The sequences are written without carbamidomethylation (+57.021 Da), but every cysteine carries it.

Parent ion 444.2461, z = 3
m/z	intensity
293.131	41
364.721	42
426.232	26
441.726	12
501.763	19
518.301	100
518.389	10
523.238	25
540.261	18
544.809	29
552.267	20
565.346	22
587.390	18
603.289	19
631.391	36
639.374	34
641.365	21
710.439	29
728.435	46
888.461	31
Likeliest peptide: SKINCPLSQKR [high]
Modifications: only the fixed ones
Mass error: -1.7 ppm
Intensity explained: 55%
Backbone bonds with an ion: 5 of 10
From protein: Large ribosomal subunit protein uL30 (rpmD, A5FN03)
Location: 11-21
Organism: Flavobacterium johnsoniae
Observed mass: 1329.716 Da
Explained peaks: 364.72 y6(2+) | 426.23 b4-NH3 | 441.73 b8-H2O(2+) | 501.76 y8(2+) | 518.30 y4 | 603.29 b5 | 631.39 y5 | 728.44 y6 | 888.46 y7

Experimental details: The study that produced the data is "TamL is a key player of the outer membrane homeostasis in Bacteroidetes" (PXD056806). The sample was prepared from Flavobacterium johnsoniae. Sample conditions: medium: CYE medium. The protease used was trypsin. Note that the instrument was timsTOF Pro.